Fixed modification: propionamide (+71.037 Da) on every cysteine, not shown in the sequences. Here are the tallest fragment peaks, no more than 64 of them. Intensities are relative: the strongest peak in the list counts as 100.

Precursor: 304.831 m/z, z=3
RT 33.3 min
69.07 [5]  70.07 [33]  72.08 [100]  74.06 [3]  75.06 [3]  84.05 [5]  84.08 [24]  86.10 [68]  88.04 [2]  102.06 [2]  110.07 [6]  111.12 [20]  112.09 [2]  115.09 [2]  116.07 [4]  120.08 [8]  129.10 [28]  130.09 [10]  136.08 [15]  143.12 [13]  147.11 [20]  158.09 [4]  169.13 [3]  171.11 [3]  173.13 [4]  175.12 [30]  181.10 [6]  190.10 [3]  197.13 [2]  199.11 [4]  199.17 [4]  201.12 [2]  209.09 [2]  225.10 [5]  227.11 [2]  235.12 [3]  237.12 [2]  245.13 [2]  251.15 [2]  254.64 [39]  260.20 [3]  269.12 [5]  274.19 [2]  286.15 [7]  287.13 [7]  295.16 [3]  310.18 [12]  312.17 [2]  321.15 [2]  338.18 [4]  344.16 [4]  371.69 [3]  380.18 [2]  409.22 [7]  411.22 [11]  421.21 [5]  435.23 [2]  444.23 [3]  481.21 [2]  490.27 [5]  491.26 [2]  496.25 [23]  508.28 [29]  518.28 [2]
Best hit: GISHLEEK
How sure: 80%
Runners-up: another sequence or form (prob. 20%)
Measured neutral mass: 911.471 Da
Peaks accounted for: 147.11 -> y(1) +K | 74.06 -> y(1)^2 | 518.28 -> y(4) +LEE | 371.69 -> y(6)^2 +SH | 171.11 -> b(2) +GI | 508.28 -> b(5) +SHL | 129.10 -> y(1)-H2O | 130.09 -> y(1)-NH3 | 143.12 -> a(2) | 338.18 -> internal ISH | 84.05 -> immonium E-H2O | 84.08 -> immonium K-NH3 | 86.10 -> immonium L/I | 102.06 -> immonium E | 110.07 -> immonium H

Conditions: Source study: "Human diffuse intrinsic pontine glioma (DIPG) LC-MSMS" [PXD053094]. The sample is from Homo sapiens. The sample was digested using trypsin. Data were collected with HCD fragmentation on Q Exactive HF.